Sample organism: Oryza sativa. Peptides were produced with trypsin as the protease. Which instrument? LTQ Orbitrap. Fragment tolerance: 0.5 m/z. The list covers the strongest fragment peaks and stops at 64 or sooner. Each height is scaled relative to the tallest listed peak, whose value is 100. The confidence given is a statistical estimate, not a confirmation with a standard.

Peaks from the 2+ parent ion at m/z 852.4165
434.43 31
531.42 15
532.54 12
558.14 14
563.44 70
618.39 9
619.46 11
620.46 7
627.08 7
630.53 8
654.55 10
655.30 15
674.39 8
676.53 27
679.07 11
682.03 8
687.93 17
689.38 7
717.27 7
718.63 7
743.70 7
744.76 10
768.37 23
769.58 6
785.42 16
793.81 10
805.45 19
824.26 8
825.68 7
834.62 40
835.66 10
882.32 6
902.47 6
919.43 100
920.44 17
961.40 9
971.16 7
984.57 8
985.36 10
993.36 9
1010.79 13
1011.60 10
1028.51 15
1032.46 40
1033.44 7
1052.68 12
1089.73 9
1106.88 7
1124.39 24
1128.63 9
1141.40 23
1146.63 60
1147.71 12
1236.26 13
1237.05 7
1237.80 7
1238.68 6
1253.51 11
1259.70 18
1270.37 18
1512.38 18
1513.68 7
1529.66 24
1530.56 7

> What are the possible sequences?
LSDELNLNEIEC(cam)VR, 0.99

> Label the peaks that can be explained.
434.43	y3+
558.14	b5+
563.44	y4+
630.53	y10++
655.30	b6-NH3+
676.53	y5+
768.37	b7-NH3+
785.42	b7+
805.45	y6+
882.32	b8-NH3+
902.47	y7-NH3+
919.43	y7+
920.44	y7+ isotope
1028.51	b9+
1032.46	y8+
1033.44	y8+ isotope
1128.63	y9-H2O+
1141.40	b10+
1146.63	y9+
1147.71	y9+ isotope
1253.51	b11-NH3+
1259.70	y10+
1529.66	b13+
1530.56	b13+ isotope